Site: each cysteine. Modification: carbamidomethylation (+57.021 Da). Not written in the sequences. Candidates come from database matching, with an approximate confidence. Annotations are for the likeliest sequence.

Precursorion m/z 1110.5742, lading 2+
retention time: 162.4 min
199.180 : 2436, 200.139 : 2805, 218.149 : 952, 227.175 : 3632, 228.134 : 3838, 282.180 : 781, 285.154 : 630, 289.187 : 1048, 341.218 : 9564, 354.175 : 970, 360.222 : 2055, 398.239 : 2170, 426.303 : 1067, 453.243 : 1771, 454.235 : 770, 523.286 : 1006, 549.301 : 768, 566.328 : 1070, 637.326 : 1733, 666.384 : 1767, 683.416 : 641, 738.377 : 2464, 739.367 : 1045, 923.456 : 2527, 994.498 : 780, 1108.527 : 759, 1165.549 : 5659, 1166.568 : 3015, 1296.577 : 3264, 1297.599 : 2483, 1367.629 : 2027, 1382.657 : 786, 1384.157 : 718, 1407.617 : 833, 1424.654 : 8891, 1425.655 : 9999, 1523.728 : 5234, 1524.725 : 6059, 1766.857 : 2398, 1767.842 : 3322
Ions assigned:
| m/z | ion |
|---|---|
| 218.15 | y2 +AK |
| 289.19 | y3 +A |
| 360.22 | y4 +A |
| 523.29 | y5 +Y |
| 637.33 | y6 +N |
| 738.38 | y7 +T |
| 923.46 | y9 +GQ |
| 994.50 | y10 +A |
| 1108.53 | y11 +N |
| 1165.55 | y12 +G |
| 1296.58 | y13 +M |
| 1367.63 | y14 +A |
| 1424.65 | y15 +G |
| 1523.73 | y16 +V |
| 1766.86 | y19 +GSV |
| 227.18 | b2 +II |
| 341.22 | b3 +N |
| 200.14 | y2-H2O |
| 1407.62 | y15-NH3 |
| 199.18 | a2 |
| 228.13 | internal IN |
| 285.15 | internal NIG |
| 398.24 | internal INIG |
| 1425.66 | y15+i |
| 1524.73 | y16+i |
Ranking: {"IINIGSVVGAMGNAGQTNYAAAK": "99%"}
Modifications: none; Theoretical neutral mass: 2219.1369 Da; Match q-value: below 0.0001

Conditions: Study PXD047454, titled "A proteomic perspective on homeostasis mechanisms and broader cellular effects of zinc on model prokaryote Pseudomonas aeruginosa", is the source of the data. The sample was taken from Pseudomonas aeruginosa PAO1. Conditions of this sample: material: cells; medium: M9 minimal medium; time: 16 h (mid-log phase). Proteolysis was carried out with trypsin. The instrument in this experiment was Q Exactive.